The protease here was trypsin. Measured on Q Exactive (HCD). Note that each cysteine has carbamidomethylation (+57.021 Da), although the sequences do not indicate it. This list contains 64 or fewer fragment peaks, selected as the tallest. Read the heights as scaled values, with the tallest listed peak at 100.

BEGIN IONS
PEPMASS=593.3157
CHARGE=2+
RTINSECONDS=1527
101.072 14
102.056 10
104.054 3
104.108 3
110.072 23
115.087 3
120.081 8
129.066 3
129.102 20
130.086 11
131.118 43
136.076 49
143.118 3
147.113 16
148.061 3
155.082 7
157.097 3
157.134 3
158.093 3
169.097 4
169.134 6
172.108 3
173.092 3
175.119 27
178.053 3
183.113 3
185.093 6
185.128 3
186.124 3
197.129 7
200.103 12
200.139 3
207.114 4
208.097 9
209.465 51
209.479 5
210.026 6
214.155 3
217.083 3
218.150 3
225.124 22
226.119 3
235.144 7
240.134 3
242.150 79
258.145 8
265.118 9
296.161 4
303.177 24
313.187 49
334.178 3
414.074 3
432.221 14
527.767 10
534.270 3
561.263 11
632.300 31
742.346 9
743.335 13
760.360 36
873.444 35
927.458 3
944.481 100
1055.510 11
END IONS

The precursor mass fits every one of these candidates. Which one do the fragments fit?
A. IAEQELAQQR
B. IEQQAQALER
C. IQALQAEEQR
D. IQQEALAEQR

IQALQAEEQR, option C. Matched b and y ion counts: 3 for A, 1 for B, 10 for C and 5 for D.

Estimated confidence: 99%
Fragment ions: 101.072 -> immonium Q, 102.056 -> immonium E, 157.134 -> internal-AL-CO, 158.093 -> y1-NH3, 172.108 -> internal-QA-CO, 175.119 -> y1, 185.128 -> internal-AL, 200.103 -> internal-QA, 214.155 -> a2, 225.124 -> b2-NH3, 242.150 -> b2, 296.161 -> b3-NH3, 303.177 -> y2, 313.187 -> b3, 432.221 -> y3, 527.767 -> y9-H2O 2+, 561.263 -> y4, 632.300 -> y5, 742.346 -> y6-H2O, 743.335 -> y6-NH3, 760.360 -> y6, 873.444 -> y7, 927.458 -> y8-NH3, 944.481 -> y8, 1055.510 -> y9-NH3